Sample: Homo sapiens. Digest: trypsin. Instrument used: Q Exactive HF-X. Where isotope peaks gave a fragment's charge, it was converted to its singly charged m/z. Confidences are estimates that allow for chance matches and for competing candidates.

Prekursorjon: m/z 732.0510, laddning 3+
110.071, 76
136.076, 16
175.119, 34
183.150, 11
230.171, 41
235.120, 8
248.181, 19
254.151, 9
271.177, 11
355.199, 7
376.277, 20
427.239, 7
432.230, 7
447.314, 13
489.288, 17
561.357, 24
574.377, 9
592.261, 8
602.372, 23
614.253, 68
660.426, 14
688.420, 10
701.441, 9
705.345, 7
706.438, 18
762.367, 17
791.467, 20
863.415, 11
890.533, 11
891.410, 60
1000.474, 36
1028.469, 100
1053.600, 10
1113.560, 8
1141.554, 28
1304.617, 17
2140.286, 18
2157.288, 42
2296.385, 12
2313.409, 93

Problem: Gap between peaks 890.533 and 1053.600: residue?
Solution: The two peaks differ by 163.067; this matches tyrosine (Y), residue mass 163.063.

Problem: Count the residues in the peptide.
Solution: Number of residues: 15.

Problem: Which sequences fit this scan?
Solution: (tmt)-SDC(cam)LGEHLYVMVNAK(tmt)
Assignment confidence: very high
Runners-up: none in contention

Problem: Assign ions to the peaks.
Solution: Imm-H (110.071) | Imm-Y (136.076) | cleaved tag (230.171) | y1 (376.277) | b2 (432.230) | y2 (447.314) | y3 (561.357) | b3 (592.261) | y4 (660.426) | b4 (705.345) | b5 (762.367) | y5 (791.467) | a6 (863.415) | y6 (890.533) | b6 (891.410) | a7 (1000.474) | b7 (1028.469) | y7 (1053.600) | a8 (1113.560) | b8 (1141.554) | b9 (1304.617)

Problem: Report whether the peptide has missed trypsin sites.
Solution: Count: 0.

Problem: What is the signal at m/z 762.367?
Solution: At m/z 762.367 the ion is b5, which denotes the first 5 residues (SDCLG), charge 1+.

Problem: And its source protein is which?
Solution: Methylosome subunit pICln (CLNS1A, P54105), residues 71 to 85.